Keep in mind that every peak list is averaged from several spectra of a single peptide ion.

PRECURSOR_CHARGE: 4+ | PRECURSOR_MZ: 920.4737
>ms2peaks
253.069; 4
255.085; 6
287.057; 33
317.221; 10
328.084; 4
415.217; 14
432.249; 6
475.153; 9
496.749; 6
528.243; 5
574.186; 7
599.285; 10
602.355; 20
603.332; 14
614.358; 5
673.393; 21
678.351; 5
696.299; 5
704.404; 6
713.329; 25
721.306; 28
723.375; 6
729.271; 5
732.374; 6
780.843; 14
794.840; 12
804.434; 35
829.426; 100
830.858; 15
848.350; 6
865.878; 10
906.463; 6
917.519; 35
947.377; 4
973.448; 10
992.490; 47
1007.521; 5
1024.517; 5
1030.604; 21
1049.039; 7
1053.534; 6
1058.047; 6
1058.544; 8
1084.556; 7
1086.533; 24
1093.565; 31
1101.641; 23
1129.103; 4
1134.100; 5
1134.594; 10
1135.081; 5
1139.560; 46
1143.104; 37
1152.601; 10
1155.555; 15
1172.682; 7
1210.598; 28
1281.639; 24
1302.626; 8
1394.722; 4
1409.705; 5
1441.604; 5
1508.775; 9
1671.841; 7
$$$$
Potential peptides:
#1 SFIDKLSDFVEQVYKVDTAVIAAFYPEWLER 99%
Formula: C174H256N38O50
Calculated monoisotopic mass: 3677.8658 Da
Share of listed intensity explained: 49%
Cleavages seen: 18 of 30
Order not fixed by the main ion series: S1-L6, S7-D8, K15-D17, I21-A22, W28-R31
Explained peaks: 829.426 [y6], 992.490 [y7], 1139.560 [y8], 1143.104 [b20²⁺], 1093.565 [b19²⁺], 1210.598 [y9], 1281.639 [b11], 603.332 [y4], 415.217 [y6²⁺], 1134.594 [b10-H2O], 1152.601 [b10], 1508.775 [b13], 1058.544 [b18²⁺+i], 1049.039 [b18-H2O²⁺], 1671.841 [b14], 1084.556 [b19-H2O²⁺], 1053.534 [b9], 1058.047 [b18²⁺], 732.374 [y5], 496.749 [y7²⁺], 704.404 [b6], 906.463 [b8], 1134.100 [b20-H2O²⁺], 1409.705 [b12], 1007.521 [b17²⁺], 1394.722 [y11]

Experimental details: The sample comes from Escherichia coli. Fragmentation: HCD.